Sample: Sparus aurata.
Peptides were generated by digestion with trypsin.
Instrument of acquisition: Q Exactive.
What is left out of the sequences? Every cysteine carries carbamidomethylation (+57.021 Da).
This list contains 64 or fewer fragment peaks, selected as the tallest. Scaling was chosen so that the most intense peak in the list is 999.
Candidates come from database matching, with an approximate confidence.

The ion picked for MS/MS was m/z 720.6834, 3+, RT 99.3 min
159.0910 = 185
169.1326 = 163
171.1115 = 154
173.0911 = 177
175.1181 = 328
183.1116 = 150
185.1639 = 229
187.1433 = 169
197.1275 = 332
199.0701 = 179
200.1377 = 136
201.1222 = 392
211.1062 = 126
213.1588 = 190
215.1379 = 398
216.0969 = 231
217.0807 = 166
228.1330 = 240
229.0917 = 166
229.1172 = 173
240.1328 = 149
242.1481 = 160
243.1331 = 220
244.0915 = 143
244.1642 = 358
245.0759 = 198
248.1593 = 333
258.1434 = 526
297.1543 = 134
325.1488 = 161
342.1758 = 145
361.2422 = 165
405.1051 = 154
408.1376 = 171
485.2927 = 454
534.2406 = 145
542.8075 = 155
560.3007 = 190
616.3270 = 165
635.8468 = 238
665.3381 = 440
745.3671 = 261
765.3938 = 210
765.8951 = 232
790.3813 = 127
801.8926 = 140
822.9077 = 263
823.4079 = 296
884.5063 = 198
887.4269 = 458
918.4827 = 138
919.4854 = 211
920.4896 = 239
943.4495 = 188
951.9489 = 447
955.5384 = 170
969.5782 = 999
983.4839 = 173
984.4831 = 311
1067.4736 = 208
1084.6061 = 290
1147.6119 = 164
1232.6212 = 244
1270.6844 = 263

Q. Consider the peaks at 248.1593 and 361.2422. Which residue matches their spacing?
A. Here the gap is 113.0829, a match for leucine or isoleucine (L/I) with its residue mass of 113.0841.

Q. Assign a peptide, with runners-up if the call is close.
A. SGLEEDCVWDPNRIQITK (prob. 99%)

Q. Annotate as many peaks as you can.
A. 159.0910 -> imm W, 240.1328 -> b(3)-H2O, 248.1593 -> y(2), 258.1434 -> b(3), 361.2422 -> y(3), 405.1051 -> EDC internal, 485.2927 -> y(8)^2, 542.8075 -> y(9)^2, 635.8468 -> y(10)^2, 765.3938 -> y(12)^2, 765.8951 -> y(12)^2 iso1, 822.9077 -> y(13)^2, 823.4079 -> y(13)^2 iso1, 887.4269 -> y(14)^2, 951.9489 -> y(15)^2, 969.5782 -> y(8), 1084.6061 -> y(9), 1270.6844 -> y(10)

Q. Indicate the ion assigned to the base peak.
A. mz=969.5782; ion=y(8); description=the last 8 residues (PNRIQITK), charge 1+

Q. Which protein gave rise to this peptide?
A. PARP catalytic domain-containing protein (A0A671XFE8), residues 132 to 149; the same sequence is also encoded elsewhere (other genes: 1).

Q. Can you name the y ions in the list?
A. y2, y3, y8, y9, y10, y12, y13, y14 and y15.